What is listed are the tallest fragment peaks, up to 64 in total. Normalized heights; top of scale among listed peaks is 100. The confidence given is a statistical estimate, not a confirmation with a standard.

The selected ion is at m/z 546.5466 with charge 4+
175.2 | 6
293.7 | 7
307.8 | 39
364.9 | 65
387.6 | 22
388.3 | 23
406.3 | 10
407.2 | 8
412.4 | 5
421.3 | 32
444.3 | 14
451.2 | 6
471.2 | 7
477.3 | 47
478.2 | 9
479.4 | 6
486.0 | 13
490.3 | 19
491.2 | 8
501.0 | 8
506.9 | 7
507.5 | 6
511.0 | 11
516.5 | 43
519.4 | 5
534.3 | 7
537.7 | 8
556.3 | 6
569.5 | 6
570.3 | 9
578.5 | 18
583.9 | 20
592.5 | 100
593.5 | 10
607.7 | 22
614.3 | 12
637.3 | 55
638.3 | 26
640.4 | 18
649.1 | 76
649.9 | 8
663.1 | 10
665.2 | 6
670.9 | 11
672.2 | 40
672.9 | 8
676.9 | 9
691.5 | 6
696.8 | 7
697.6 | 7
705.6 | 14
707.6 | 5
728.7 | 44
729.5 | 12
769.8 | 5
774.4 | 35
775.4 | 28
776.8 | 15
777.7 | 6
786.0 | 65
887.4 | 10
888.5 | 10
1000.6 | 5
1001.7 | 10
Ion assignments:
mz,ion
175.2,y1+ +R
490.3,y3+ +WE
637.3,y4+ +F
774.4,y5+ +H
887.4,y6+ +I
444.3,y6++
1000.6,y7+ +L
501.0,y7++
607.7,y9++ +NV
672.2,y10++ +E
728.7,y11++ +L
406.3,b1+ +(+304.21)-T
477.3,b2+ +A
614.3,b3+ +H
307.8,b3++
364.9,b4++ +N
421.3,b5++ +L
592.5,b8++ +ENV
649.1,b9++ +L
705.6,b10++ +I
516.5,b11+++ +H
663.1,y10-H2O++
486.0,b6++ or y11+++
478.2,b2+ M+1
491.2,y3+ M+1
638.3,y4+ M+1
Proposed sequence: (+304.21)-TAHNLENVLIHFWER, confident, 99%
Precursor mass error: -1.6 ppm
Bonds covered: 12 of 14
Source protein: E3 ubiquitin-protein ligase listerin (LTN1, O94822)
Location: 479-493
Observed mass: 2182.157 Da

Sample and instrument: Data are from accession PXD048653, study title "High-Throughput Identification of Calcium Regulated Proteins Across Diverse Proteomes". The sample was prepared from Homo sapiens. Sample conditions: strain: HEK293T; material: cell lysate, soluble fraction after heating; treatment: thermal gradient 42-62 °C (PISA); fraction: 2. Protein cleavage by trypsin. The mass spectrometer used was Orbitrap Eclipse, with CID as the fragmentation method. MS2 resolution: low (0.5 m/z tolerance).